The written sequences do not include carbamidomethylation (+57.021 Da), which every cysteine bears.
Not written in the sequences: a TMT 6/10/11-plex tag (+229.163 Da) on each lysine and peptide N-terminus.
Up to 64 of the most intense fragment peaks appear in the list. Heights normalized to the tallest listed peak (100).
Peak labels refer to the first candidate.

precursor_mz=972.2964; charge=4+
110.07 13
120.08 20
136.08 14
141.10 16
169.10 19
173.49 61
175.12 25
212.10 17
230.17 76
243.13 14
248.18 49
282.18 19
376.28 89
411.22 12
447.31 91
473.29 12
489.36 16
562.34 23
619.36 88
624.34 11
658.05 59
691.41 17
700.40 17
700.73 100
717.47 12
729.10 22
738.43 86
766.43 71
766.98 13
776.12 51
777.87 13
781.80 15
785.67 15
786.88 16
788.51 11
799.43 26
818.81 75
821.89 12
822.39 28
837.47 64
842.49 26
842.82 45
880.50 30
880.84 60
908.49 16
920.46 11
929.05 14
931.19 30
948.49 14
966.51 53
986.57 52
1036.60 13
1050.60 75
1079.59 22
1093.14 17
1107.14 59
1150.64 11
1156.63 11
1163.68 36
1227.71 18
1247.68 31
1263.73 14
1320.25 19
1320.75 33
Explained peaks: y1 at 376.28 | y2 at 447.31 | y3 at 562.34 | y4 at 619.36 | y5 at 766.43 | y6 at 837.47 | y7 at 966.51 | y8 at 1079.59 | y10 at 1247.68 | y10^2+ at 624.34 | b4^2+ at 473.29 | b11^2+ at 929.05 | b12^2+ at 986.57 | b12^3+ at 658.05 | b13^2+ at 1050.60 | b13^3+ at 700.73 | b14^2+ at 1107.14 | b14^3+ at 738.43 | b15^2+ at 1163.68 | b15^3+ at 776.12 | b16^2+ at 1227.71 | b16^3+ at 818.81 | b17^3+ at 842.49 | b18^2+ at 1320.25 | b18^3+ at 880.50 | y7-H2O at 948.49 | int PA-CO at 141.10 | int PA at 169.10 | int NP at 212.10 | int LE at 243.13 | int PAL at 282.18 | int PALE at 411.22 | imm(F) at 120.08 | tag ion at 230.17 | b17^3+ 13C at 842.82 | b18^3+ 13C at 880.84 | b18^2+ 13C at 1320.75
Plausible peptides:
1. KEQTPGKGTLEDQIIQANPALEAFGN[Deamidated]AK [0.99]
PTMs: deamidation on N26
Chemical formula: C161[13C]16H289N39[15N]4O53
Theoretical neutral mass: 3885.1659 Da
Share of listed intensity explained: 76%
Bond coverage: 17 of 27
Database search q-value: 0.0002
Order not fixed by the main ion series: K1-T4, P5-E11, P19-A20

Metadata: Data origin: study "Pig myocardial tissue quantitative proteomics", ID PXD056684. The analysed material came from Sus scrofa domesticus. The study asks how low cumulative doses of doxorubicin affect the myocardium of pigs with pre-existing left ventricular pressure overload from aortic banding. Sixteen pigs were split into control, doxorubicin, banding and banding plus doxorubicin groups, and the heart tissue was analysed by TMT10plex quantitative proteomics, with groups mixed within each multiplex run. Recorded for this sample: strain: Large White; material: myocardial tissue. Proteins were cut into peptides with trypsin. The instrument in this experiment was Orbitrap Fusion; ions were fragmented by HCD.